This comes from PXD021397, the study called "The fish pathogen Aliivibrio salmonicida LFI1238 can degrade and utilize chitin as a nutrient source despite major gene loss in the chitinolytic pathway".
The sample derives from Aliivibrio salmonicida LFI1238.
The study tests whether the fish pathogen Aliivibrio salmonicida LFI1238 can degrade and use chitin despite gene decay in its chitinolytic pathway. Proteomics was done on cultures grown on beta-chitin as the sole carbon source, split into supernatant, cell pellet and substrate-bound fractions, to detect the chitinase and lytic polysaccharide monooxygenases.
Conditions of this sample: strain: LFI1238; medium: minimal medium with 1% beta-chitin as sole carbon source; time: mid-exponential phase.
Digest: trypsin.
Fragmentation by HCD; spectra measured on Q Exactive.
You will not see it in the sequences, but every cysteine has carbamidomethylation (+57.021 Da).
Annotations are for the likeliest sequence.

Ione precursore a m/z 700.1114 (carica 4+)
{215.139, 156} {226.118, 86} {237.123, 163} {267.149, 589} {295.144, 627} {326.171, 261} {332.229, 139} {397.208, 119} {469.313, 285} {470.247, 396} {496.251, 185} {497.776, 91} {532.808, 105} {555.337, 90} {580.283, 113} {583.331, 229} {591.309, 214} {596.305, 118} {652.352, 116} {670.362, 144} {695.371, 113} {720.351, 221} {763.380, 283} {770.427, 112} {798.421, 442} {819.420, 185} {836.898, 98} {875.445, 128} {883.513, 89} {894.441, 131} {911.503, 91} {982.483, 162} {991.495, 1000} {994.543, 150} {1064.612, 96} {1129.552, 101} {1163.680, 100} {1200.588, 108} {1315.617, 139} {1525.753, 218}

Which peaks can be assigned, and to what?
  215.139 int(LT)
  326.171 int(PLD)
  332.229 y3
  397.208 int(PLDA)
  470.247 b4
  497.776 b9-H2O++
  555.337 a5
  583.331 b5
  591.309 y6
  652.352 b6-H2O
  670.362 b6
  720.351 y7
  763.380 y14++
  770.427 a7
  798.421 b7
  819.420 y8
  836.898 y15++
  883.513 a8
  911.503 b8
  982.483 y9
  991.495 y18-H2O++
  994.543 b9-H2O
  1129.552 y10
  1200.588 y11
  1315.617 y12
  1525.753 y14

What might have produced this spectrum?
RANQLSQLTLM(ox)PLDAFYVEGSDKGK
Assignment confidence: very high, 99%

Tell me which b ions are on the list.
b4, b5, b6, b7 and b8.